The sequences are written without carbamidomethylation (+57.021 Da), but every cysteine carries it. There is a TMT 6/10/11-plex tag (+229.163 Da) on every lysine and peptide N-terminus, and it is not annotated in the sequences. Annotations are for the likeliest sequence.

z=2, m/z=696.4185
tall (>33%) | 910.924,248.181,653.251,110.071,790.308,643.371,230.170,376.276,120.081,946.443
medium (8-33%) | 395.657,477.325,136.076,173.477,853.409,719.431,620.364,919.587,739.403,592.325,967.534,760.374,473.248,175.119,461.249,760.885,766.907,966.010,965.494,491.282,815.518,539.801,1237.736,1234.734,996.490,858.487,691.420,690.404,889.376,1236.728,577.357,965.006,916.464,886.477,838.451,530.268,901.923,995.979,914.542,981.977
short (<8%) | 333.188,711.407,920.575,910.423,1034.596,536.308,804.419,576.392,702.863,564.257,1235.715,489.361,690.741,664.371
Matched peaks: 230.170 (intact tag), 376.276 (y1+), 136.076 (imm(Y)), 919.587 (y6+), 473.248 (b2+), 1034.596 (y7+), 804.419 (b5+), 489.361 (y2+)
Top hit: QDPYAVLK (fairly confident)
Mods: only the fixed ones; Calculated monoisotopic mass: 1390.8226 Da; Explained intensity: 14%; Species: Chlamydomonas reinhardtii

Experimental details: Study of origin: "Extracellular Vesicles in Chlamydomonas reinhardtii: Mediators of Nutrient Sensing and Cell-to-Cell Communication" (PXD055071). Sample from Chlamydomonas reinhardtii. Sample details: material: extracellular vesicles from culture medium. The protease here was trypsin. Acquisition: HCD on Orbitrap Fusion.